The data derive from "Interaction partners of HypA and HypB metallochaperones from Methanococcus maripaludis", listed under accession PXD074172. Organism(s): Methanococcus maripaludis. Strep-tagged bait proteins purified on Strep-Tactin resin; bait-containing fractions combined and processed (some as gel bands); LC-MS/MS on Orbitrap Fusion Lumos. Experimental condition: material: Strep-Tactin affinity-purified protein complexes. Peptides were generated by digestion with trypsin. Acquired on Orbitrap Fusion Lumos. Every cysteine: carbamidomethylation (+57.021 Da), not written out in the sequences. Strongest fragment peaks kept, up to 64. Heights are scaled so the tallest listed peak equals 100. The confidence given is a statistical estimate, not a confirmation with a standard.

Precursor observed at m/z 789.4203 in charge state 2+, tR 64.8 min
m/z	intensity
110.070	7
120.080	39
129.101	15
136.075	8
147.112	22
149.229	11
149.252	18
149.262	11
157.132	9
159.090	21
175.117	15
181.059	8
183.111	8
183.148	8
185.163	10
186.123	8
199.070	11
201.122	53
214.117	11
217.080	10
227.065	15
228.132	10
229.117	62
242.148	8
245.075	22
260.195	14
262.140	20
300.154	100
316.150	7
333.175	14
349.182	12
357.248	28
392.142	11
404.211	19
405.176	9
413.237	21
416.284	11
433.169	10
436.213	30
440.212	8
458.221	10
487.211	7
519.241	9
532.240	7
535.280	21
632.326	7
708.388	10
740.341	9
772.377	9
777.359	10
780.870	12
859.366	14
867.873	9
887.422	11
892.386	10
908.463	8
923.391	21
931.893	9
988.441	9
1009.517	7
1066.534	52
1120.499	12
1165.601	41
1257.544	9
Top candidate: DLAIVGTEAYEGVIK
Confidence: confident
Monoisotopic mass: 1576.8348 Da
Precursor mass error: -5.6 ppm
Bonds covered: 10 of 14
Protein match: S-layer protein (slp, Q6M088)
Taxon: Methanococcus maripaludis
Measured neutral mass: 1576.826 Da
Cleavage: one end was not made by the enzyme
Residues the ladder does not order: D1-L2, E8-A9, Y10-E11, G12-V13
Fragment ions: 300.154 b3, 229.117 b2, 201.122 a2, 1066.534 y10, 1165.601 y11, 147.112 y1, 413.237 b4, 129.101 y1-H2O, 260.195 y2, 416.284 y4, 708.388 y6, 908.463 y8, 136.075 immonium Y, 1009.517 y9